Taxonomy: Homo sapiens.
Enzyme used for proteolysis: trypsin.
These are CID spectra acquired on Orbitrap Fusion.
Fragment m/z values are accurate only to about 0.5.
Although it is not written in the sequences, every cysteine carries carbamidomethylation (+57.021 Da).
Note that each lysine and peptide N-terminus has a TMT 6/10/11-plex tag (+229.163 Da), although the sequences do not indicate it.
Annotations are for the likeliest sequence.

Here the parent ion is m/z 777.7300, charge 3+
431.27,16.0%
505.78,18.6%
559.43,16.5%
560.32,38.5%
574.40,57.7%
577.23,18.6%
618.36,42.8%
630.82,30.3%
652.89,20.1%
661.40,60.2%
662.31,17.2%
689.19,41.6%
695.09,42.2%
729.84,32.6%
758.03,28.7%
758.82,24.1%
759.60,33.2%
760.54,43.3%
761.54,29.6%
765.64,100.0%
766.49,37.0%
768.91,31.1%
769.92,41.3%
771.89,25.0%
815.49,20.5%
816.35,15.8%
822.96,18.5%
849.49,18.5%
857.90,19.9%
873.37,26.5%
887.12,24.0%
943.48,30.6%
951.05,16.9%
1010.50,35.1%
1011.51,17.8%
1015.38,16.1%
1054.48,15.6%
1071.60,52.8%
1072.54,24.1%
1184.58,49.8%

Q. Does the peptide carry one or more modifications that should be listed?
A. No reportable modification.

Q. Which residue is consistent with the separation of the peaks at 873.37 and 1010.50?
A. The observed gap, 137.13, agrees with the residue mass of histidine (H), 137.06.

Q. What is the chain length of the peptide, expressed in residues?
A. Length: 18 residues.

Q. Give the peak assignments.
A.
431.27: y3
505.78: b8(2+)
559.43: y4
574.40: b9(2+)
618.36: b4
630.82: b10(2+)
661.40: y10(2+)
695.09: b11(2+)
729.84: y11(2+)
771.89: parent-18(3+)
815.49: y6
822.96: b13(2+)
857.90: y14(2+)
873.37: b7
887.12: b14(2+)
943.48: y7
951.05: b15(2+)
1010.50: b8
1011.51: b8 M+1
1015.38: b16(2+)
1054.48: y8-17
1071.60: y8
1072.54: y8 M+1
1184.58: y9

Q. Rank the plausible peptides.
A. TSAEAPSHHLQQQQQQQR 99%

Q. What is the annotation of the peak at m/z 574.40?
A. The ion at m/z 574.40 is b9(2+), corresponding to the first 9 residues (TSAEAPSHH), charge 2+.

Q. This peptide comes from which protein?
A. TBC1 domain family member 5 (TBC1D5, Q92609), residues 499 to 516.

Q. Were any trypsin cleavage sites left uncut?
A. No, none.

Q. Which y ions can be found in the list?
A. y3, y4, y6, y7, y8, y9, y10, y11 and y14.